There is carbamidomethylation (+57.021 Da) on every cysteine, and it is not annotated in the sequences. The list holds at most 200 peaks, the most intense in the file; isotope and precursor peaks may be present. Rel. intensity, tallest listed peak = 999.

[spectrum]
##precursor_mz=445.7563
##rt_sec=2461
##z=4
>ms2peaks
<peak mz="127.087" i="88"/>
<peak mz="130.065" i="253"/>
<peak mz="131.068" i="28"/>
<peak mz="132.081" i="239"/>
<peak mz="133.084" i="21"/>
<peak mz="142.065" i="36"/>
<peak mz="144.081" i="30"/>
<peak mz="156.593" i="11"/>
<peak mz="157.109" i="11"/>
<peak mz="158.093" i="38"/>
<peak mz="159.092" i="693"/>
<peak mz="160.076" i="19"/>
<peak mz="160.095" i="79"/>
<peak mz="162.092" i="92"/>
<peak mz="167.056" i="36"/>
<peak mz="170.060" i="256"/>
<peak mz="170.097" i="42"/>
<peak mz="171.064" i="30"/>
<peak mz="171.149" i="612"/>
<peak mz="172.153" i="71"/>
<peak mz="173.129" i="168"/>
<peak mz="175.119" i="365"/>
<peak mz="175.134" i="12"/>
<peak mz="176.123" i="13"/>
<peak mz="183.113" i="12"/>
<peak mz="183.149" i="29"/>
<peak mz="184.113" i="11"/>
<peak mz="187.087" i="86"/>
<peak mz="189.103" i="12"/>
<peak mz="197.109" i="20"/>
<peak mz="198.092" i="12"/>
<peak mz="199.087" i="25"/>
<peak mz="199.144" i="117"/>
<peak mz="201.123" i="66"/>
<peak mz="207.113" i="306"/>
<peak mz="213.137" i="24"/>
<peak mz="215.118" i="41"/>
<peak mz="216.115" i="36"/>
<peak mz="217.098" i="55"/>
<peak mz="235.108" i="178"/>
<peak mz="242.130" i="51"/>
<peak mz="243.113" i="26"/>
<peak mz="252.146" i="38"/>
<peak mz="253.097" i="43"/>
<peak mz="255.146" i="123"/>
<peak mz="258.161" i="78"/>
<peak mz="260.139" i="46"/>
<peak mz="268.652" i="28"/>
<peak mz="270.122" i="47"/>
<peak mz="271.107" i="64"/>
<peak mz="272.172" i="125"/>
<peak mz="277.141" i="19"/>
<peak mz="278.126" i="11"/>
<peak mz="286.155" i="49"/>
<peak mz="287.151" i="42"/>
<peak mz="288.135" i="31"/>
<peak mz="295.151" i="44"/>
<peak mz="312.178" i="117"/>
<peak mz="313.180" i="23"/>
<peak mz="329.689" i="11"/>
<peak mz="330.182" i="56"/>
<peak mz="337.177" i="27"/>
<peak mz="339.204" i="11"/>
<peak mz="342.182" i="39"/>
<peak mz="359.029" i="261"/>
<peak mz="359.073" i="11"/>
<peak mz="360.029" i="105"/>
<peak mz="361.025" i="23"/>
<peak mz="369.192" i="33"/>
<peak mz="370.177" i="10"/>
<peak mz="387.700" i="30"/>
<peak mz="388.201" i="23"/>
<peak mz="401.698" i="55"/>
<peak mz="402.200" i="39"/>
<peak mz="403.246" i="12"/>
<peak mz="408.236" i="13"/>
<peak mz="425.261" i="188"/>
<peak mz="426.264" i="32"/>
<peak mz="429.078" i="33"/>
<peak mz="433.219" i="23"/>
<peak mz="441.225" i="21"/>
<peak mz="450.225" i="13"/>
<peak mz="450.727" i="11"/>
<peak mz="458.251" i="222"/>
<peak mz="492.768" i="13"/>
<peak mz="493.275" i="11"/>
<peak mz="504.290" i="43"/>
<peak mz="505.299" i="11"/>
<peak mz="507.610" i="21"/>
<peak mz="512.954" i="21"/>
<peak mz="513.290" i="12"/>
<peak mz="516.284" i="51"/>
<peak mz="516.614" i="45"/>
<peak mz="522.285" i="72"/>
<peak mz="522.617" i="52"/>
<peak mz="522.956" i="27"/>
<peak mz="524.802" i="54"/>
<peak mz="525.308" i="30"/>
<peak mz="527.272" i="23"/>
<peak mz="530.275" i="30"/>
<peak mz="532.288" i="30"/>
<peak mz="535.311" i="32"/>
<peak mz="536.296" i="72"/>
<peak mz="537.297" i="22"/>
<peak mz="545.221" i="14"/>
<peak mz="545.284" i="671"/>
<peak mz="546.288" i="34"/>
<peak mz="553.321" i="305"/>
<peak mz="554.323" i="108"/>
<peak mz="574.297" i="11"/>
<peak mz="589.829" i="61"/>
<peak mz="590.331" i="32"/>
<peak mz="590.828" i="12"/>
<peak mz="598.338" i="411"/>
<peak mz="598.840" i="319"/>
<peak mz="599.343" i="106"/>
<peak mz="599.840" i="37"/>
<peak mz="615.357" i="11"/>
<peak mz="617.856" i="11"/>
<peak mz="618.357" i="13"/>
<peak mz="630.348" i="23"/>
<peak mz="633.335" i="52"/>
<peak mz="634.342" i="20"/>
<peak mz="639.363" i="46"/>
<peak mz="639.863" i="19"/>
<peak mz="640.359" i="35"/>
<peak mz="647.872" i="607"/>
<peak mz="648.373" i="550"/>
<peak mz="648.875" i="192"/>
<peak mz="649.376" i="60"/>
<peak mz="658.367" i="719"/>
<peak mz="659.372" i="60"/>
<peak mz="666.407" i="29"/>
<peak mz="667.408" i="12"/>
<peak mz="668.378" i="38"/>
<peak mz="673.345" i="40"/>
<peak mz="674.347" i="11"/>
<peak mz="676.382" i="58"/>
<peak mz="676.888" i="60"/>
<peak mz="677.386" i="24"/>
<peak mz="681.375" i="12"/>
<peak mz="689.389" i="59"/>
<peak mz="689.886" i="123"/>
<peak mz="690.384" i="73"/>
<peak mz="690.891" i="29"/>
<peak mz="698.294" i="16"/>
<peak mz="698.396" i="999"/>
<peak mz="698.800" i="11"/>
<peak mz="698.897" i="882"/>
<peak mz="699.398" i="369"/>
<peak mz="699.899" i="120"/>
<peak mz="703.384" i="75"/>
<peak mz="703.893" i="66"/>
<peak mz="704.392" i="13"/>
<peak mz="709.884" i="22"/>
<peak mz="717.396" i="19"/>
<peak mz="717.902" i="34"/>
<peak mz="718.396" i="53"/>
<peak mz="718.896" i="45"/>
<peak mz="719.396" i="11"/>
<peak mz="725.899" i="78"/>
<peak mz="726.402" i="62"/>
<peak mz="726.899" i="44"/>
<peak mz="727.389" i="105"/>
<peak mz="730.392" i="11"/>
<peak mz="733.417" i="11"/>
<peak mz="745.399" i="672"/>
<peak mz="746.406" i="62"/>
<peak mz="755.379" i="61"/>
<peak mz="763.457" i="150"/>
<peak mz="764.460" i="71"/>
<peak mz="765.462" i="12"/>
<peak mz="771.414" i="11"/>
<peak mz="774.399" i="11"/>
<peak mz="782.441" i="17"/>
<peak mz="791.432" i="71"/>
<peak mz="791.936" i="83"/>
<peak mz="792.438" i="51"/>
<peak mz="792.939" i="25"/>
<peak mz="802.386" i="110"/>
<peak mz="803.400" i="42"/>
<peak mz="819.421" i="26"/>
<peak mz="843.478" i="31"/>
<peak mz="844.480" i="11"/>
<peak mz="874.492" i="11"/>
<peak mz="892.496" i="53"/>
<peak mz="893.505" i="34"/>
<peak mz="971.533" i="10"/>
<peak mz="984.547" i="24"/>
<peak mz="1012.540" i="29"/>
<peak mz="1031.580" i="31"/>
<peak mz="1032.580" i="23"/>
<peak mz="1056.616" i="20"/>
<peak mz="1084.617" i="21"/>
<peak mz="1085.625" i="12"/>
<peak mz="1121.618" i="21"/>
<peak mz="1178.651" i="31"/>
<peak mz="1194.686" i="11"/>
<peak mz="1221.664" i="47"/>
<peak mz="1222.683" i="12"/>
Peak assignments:
m/z 175.12: y1
m/z 312.18: y2
m/z 156.59: y2(2+)
m/z 425.26: y3
m/z 213.14: y3(2+)
m/z 553.32: y4
m/z 666.41: y5
m/z 763.46: y6
m/z 892.50: y7
m/z 524.80: y8(2+)
m/z 598.34: y9(2+)
m/z 647.87: y10(2+)
m/z 698.40: y11(2+)
m/z 791.43: y12(2+)
m/z 199.14: b2
m/z 157.11: y1-H2O
m/z 158.09: y1-NH3
m/z 295.15: y2-NH3
m/z 408.24: y3-NH3
m/z 535.31: y4-H2O
m/z 536.30: y4-NH3
m/z 268.65: y4-NH3(2+)
m/z 874.49: y7-H2O
m/z 1031.58: y8-NH3
m/z 1178.65: y9-NH3
m/z 589.83: y9-NH3(2+)
m/z 639.36: y10-NH3(2+)
m/z 689.39: y11-H2O(2+)
m/z 689.89: y11-NH3(2+)
m/z 171.15: a2
m/z 173.13: int TV-CO
m/z 183.11: int TV-H2O
m/z 201.12: int TV
m/z 258.16: int VW-CO
m/z 260.14: int WT-CO
m/z 270.12: int WT-H2O
m/z 286.16: int VW
m/z 288.14: int WT
m/z 339.20: int PIQ
m/z 403.25: int VFR
m/z 433.22: int FRE
m/z 504.29: int TVFR
m/z 530.28: int FREP
m/z 532.29: int VFRE
m/z 159.09: immonium W
m/z 160.10: immonium W M+1
m/z 172.15: a2 M+1
m/z 176.12: y1 M+1
m/z 313.18: y2 M+1
m/z 426.26: y3 M+1
m/z 525.31: y8(2+) M+1
m/z 537.30: y4-NH3 M+1
m/z 554.32: y4 M+1
m/z 590.33: y9-NH3(2+) M+1
m/z 590.83: y9-NH3(2+) M+2
m/z 598.84: y9(2+) M+1
m/z 599.34: y9(2+) M+2
m/z 599.84: y9(2+) M+3
m/z 639.86: y10-NH3(2+) M+1
m/z 648.37: y10(2+) M+1
m/z 648.88: y10(2+) M+2
m/z 649.38: y10(2+) M+3
m/z 667.41: y5 M+1
m/z 690.38: y11-NH3(2+) M+1
m/z 690.89: y11-NH3(2+) M+2
m/z 698.90: y11(2+) M+1
m/z 699.40: y11(2+) M+2
m/z 699.90: y11(2+) M+3
m/z 764.46: y6 M+1
m/z 765.46: y6 M+2
m/z 791.94: y12(2+) M+1
m/z 792.44: y12(2+) M+2
m/z 792.94: y12(2+) M+3
m/z 893.51: y7 M+1
m/z 1032.58: y8-NH3 M+1
Possible peptides:
* VVWTVFREPIQLHR (almost certain, 99%)
Mods: none; Formula: C84H130N24O19; Calculated mass: 1778.9944 Da; Precursor error: +0.9 ppm; Cleavages seen: 12 of 13; Protein: Carbonic anhydrase 4 (CA4, P22748); Order taken from the database: none
Looks chimeric with: FSLSWPR/2 at m/z 446.74, with b2 235.11, y2 272.17, y3 458.25, y4 545.28, y5 658.37, y6 745.40

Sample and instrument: Derived from Homo sapiens. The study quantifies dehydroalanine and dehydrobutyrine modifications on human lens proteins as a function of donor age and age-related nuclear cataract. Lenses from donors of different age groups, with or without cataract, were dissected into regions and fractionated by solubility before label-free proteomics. Lens regions homogenized and split into water-soluble, urea-soluble and urea-insoluble fractions; reduced, alkylated, trypsin-digested, STAGE-tip cleaned; nanoLC C18 90-min gradient, Q Exactive Plus, data-dependent HCD MS/MS. Experimental condition: material: lens fiber cells; extract: urea-insoluble fraction. The peptides come from proteins digested with trypsin. Fragmentation used: HCD.